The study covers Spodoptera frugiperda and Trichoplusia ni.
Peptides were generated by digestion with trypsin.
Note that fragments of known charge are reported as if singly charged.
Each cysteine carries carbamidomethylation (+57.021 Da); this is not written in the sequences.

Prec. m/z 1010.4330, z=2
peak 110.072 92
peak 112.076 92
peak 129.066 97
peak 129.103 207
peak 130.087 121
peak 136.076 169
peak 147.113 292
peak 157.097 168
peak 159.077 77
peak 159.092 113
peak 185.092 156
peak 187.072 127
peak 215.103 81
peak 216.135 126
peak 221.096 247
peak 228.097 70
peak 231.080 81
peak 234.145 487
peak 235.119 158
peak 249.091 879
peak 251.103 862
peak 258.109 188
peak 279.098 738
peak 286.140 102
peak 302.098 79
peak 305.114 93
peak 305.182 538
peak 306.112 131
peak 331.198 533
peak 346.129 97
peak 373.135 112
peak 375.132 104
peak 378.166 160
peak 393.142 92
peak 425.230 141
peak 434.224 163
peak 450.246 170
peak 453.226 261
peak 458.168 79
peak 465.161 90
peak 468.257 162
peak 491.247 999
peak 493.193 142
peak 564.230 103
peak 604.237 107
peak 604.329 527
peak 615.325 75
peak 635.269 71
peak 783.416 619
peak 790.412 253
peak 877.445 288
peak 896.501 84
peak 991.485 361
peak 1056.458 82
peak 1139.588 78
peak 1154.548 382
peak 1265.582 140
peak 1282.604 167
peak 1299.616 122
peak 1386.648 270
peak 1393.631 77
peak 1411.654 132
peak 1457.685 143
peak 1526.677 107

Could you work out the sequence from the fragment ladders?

Charge 2+ and m/z 1010.4330 put the neutral mass of the precursor at 2018.851 Da.

y ladder as read from the C-terminus, with water plus a proton (19.018) as the base:
y1 147.113: +128.095 = K
y2 234.145: +87.032 = S
y3 305.182: +71.037 = A
y4 434.224: +129.042 = E
y5 491.247: +57.023 = G
y6 604.329: +113.082 = L/I
y7 790.412: +186.083 = W
y8 877.445: +87.033 = S
y9 991.485: +114.040 = N
y10 1154.548: +163.063 = Y
y11 1282.604: +128.056 = Q
y12 1411.654: +129.050 = E
y13 1526.677: +115.023 = D
The last y ion falls 493.18 short of MH+, which corresponds to an unresolved gap

b series, read from the N-terminus, starting from a proton (1.007):
b2 249.091: +248.084 = a gap that may be M(+15.99) + T (this step gives no order)
b3 306.112: +57.021 = G
b4 393.142: +87.030 = S

Between the cleavages of b 393.142 and y 1526.677, by the precursor mass: 101.05 = T

From these steps alone: (248.084 Da)GSTDEQYNSWLGEASK. Each L may be isoleucine.

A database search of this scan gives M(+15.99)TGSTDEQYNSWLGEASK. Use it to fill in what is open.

M(+15.99)T accounts for the 248.084 gap (calc. 248.083).
The peptide's calculated mass is 2018.853 Da.

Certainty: 0.99
Annotation: 147.113 = y1 +K, 234.145 = y2 +S, 305.182 = y3 +A, 434.224 = y4 +E, 491.247 = y5 +G, 604.329 = y6 +L, 790.412 = y7 +W, 877.445 = y8 +S, 991.485 = y9 +N, 1154.548 = y10 +Y, 1282.604 = y11 +Q, 1411.654 = y12 +E, 1526.677 = y13 +D, 249.091 = b2 +M(+15.99)T, 306.112 = b3 +G, 393.142 = b4 +S, 129.103 = y1-H2O, 130.087 = y1-NH3, 216.135 = y2-H2O, 1265.582 = y11-NH3, 1393.631 = y12-H2O, 185.092 = b2-CH4SO, 231.080 = b2-H2O, 375.132 = b4-H2O, 221.096 = a2, 159.077 = internal TG, 187.072 = internal GE, 258.109 = internal EQ, 373.135 = internal DEQ, 136.076 = imm(Y), 159.092 = imm(W)